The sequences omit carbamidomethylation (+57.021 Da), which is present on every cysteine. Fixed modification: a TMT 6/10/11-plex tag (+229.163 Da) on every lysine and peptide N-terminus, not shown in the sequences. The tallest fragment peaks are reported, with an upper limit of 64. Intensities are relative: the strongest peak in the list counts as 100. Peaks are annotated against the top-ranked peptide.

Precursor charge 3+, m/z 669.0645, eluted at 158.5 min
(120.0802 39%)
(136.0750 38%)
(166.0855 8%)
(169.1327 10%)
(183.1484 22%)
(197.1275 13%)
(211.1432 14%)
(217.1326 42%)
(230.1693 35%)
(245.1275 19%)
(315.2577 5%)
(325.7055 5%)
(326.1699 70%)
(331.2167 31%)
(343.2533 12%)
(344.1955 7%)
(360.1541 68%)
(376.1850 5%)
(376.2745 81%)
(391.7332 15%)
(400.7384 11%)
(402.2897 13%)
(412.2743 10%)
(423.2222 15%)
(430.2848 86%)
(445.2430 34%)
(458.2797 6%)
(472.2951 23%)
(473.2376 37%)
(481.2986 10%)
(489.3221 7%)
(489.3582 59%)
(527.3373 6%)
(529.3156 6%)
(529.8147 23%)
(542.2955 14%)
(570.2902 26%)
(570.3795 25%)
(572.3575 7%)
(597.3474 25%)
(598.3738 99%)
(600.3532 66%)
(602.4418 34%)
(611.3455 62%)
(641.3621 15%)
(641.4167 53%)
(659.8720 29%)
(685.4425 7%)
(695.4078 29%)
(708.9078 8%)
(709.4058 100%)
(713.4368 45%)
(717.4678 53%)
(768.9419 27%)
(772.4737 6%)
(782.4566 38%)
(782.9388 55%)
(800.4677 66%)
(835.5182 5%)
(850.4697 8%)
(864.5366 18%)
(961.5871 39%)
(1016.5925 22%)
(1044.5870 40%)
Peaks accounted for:
| m/z | ion |
|---|---|
| 120.0802 | immonium F |
| 230.1693 | whole tag |
| 315.2577 | a1 |
| 343.2533 | b1 |
| 360.1541 | int. PFD |
| 376.1850 | int. FDL |
| 376.2745 | y1 |
| 445.2430 | int. ISPF |
| 472.2951 | b2 |
| 473.2376 | int. PFDL |
| 481.2986 | y6(2+) |
| 489.3582 | y2 |
| 572.3575 | a3 |
| 600.3532 | b3 |
| 602.4418 | y3 |
| 685.4425 | a4 |
| 713.4368 | b4 |
| 717.4678 | y4 |
| 772.4737 | a5 |
| 782.4566 | b5-H2O |
| 800.4677 | b5 |
| 864.5366 | y5 |
| 961.5871 | y6 |
| 1016.5925 | a7 |
| 1044.5870 | b7 |
Peptide call: LEQISPFPFDLIK
How sure: 0.99
Mods: only the fixed ones; Chemical formula: C91[13C]8H155N17[15N]2O24; Error: +0.8 ppm; Intensity explained: 45%; Bond coverage: 11 of 12; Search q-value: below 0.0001; Protein: oxoglutarate dehydrogenase (succinyl-transferring) (OGDHL, A0ABI7WQU9); Protein positions: 912-924; Measured neutral mass: 2004.172 Da

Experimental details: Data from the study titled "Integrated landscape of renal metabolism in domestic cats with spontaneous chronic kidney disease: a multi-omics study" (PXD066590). The sample under study is from Felis catus. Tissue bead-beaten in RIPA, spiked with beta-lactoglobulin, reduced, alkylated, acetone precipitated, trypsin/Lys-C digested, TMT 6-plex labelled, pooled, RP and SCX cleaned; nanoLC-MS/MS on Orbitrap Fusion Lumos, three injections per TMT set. Conditions of this sample: material: kidney cortex. Cleavage enzyme: trypsin. Data acquired on Orbitrap Fusion Lumos.